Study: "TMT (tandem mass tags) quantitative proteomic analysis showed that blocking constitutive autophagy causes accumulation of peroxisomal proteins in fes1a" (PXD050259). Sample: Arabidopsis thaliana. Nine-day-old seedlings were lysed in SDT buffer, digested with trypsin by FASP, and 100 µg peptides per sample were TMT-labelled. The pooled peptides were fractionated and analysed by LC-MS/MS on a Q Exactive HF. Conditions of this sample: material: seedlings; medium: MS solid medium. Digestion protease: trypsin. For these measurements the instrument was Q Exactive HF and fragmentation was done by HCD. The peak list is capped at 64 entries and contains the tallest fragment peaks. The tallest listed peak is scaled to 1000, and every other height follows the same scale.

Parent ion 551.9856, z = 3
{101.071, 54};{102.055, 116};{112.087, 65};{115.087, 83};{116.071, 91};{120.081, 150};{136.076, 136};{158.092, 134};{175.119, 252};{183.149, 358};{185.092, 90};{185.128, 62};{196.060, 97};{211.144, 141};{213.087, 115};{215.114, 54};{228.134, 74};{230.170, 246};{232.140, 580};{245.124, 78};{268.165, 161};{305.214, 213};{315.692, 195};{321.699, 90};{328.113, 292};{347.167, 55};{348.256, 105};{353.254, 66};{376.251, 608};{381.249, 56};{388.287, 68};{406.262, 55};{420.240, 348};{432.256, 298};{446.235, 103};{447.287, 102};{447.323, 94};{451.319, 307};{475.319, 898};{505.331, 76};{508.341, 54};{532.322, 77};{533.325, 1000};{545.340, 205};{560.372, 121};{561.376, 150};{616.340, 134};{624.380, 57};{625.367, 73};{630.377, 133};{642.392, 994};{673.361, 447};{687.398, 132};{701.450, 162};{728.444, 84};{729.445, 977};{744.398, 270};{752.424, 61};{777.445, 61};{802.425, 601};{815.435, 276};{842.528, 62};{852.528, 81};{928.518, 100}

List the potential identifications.
[TMTpro]-AVPDDPLPLGLSR (99%)

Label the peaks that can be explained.
imm. R-NH3 112.087, y1-NH3 158.092, y1 175.119, y2-NH3 245.124, internal PLG 268.165, tag ion 305.214, y6²⁺ 321.699, internal PDD 328.113, a1 348.256, b1 376.251, internal LPLG 381.249, y4 432.256, a2 447.323, b2 475.319, y5 545.340, y6-H2O 624.380, y6-NH3 625.367, y6 642.392, b4 687.398, b5 802.425, y8 852.528

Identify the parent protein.
Protein TRIGALACTOSYLDIACYLGLYCEROL 4, chloroplastic (TGD4, Q9M903), residues 29 to 41 (other genes whose proteins hold it: 4).

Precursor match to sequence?
Computed m/z 551.9880, giving -4.4 ppm error.

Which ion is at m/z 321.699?
The signal at m/z 321.699 corresponds to y6²⁺, namely the last 6 residues (PLGLSR), charge 2+.